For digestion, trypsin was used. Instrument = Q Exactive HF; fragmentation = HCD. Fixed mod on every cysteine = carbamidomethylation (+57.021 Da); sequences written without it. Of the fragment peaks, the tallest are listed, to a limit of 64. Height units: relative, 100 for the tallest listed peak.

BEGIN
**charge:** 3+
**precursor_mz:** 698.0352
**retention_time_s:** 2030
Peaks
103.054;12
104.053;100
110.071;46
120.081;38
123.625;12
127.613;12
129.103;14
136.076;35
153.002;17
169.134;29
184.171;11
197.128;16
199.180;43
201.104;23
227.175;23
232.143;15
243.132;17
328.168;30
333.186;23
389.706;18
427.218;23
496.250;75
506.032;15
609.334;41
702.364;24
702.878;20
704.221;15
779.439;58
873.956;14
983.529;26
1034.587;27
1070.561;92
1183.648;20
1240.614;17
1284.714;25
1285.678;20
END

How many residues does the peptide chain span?
Residue count: 19.

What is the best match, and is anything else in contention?
MPVTEIHTISGFGLIYTGR
Confidence in the match: almost certain, 99%

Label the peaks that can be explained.
104.053 immonium M, 110.071 immonium H, 120.081 immonium F, 136.076 immonium Y, 169.134 int(PV-CO), 197.128 int(PV), 199.180 int(LI-CO), 201.104 a2, 227.175 int(LI), 232.143 y2, 243.132 int(EI), 328.168 b3, 333.186 y3, 427.218 int(PVTE), 496.250 y4, 609.334 y5, 779.439 y7, 873.956 y16-H2O++, 983.529 y9, 1070.561 y10, 1183.648 y11